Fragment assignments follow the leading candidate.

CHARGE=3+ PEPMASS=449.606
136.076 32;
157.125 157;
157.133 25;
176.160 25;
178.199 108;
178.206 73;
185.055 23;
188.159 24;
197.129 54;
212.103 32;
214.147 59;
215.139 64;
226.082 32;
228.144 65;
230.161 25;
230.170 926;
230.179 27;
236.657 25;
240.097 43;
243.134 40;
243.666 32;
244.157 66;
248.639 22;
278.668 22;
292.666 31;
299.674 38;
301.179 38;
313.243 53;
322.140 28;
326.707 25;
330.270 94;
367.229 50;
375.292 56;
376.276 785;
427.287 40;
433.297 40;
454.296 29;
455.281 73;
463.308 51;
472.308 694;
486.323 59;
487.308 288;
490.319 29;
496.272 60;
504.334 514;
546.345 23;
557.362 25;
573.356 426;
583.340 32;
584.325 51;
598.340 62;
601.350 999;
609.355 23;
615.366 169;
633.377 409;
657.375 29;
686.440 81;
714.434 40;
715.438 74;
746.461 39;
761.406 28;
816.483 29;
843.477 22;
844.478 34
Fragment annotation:
* 601.350 = b(3)+
* 230.170 = cleaved tag
* 376.276 = y(1)+
* 472.308 = b(2)+
* 504.334 = y(2)+
* 573.356 = a(3)+
* 633.377 = y(3)+
* 487.308 = y(2)-NH3+
* 615.366 = y(3)-H2O+
* 330.270 = a(1)+
* 686.440 = a(4)+
* 455.281 = b(2)-NH3+
* 244.157 = y(2)-NH3++
* 228.144 = b(2)-NH3++
* 215.139 = internal-EL-CO
* 486.323 = y(2)-H2O+
* 584.325 = b(3)-NH3+
* 714.434 = b(4)+
* 243.134 = internal-EL
* 746.461 = y(4)+
* 301.179 = b(3)++
* 583.340 = b(3)-H2O+
* 292.666 = b(3)-NH3++
* 454.296 = b(2)-H2O+
* 236.657 = b(2)++
* 843.477 = b(5)+
Leading candidate: K(tmt)NELEQK(tmt)
Match probability: 80%
Close rivals: something unlisted (20%)
Observed mass: 1345.796 Da

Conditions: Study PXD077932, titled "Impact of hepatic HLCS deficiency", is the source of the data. The sample originates from Mus musculus. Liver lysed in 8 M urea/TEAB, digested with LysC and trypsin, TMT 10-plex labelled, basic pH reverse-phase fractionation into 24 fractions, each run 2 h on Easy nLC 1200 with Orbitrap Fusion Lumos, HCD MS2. Sample details: run type: fraction series; material: liver; genotype: Hlcs floxed; time: 24 h fasted; tmt mix: eGFP-injected control and iCre-injected Hlcs liver knockout; fraction: 19. Proteolytic enzyme: trypsin. Mass spectrometer Orbitrap Fusion Lumos, fragmentation HCD.